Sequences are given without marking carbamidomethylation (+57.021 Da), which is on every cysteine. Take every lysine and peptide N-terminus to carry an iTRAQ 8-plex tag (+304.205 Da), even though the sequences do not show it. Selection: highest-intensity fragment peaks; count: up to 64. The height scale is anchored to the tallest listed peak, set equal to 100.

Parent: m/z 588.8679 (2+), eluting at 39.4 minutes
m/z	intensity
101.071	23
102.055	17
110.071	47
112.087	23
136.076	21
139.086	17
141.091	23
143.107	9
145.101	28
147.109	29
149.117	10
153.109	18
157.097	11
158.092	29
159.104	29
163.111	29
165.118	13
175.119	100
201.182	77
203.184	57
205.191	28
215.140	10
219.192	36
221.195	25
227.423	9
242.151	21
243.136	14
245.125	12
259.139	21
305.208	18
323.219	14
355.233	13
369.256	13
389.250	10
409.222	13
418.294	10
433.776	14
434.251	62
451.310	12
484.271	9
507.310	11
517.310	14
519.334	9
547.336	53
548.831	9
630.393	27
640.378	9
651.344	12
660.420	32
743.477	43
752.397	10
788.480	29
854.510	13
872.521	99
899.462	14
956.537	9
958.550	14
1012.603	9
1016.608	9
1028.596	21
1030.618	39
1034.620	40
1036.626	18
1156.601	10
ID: EILQITR [0.65] or ELLGALTR [0.15] or EILQLTR [0.15]
Neutral mass: 1175.721 Da
Assignments, taking the likeliest candidate:
101.071	23	imm. Q
102.055	17	imm. E
110.071	47	n/a
112.087	23	imm. R-NH3
136.076	21	n/a
139.086	17	n/a
141.091	23	n/a
143.107	9	n/a
145.101	28	n/a
147.109	29	n/a
149.117	10	n/a
153.109	18	n/a
157.097	11	n/a
158.092	29	y1-NH3
159.104	29	n/a
163.111	29	n/a
165.118	13	n/a
175.119	100	y1
201.182	77	n/a
203.184	57	n/a
205.191	28	n/a
215.140	10	n/a
219.192	36	n/a
221.195	25	n/a
227.423	9	n/a
242.151	21	n/a
243.136	14	n/a
245.125	12	n/a
259.139	21	y2-NH3
305.208	18	n/a
323.219	14	n/a
355.233	13	int ILQ
369.256	13	n/a
389.250	10	y3
409.222	13	n/a
418.294	10	n/a
433.776	14	n/a
434.251	62	b1
451.310	12	n/a
484.271	9	n/a
507.310	11	n/a
517.310	14	y4
519.334	9	n/a
547.336	53	b2
548.831	9	n/a
630.393	27	y5
640.378	9	n/a
651.344	12	n/a
660.420	32	b3
743.477	43	y6
752.397	10	n/a
788.480	29	b4
854.510	13	n/a
872.521	99	n/a
899.462	14	n/a
956.537	9	n/a
958.550	14	n/a
1012.603	9	n/a
1016.608	9	n/a
1028.596	21	n/a
1030.618	39	n/a
1034.620	40	n/a
1036.626	18	n/a
1156.601	10	n/a

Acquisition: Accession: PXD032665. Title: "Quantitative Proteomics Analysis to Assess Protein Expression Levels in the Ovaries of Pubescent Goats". The sample comes from Capra hircus. Sample details: strain: Anhui white goat; material: ovary; itraq mix: prepubertal and pubertal ovaries. enzyme=trypsin. Instrument of acquisition: Q Exactive HF.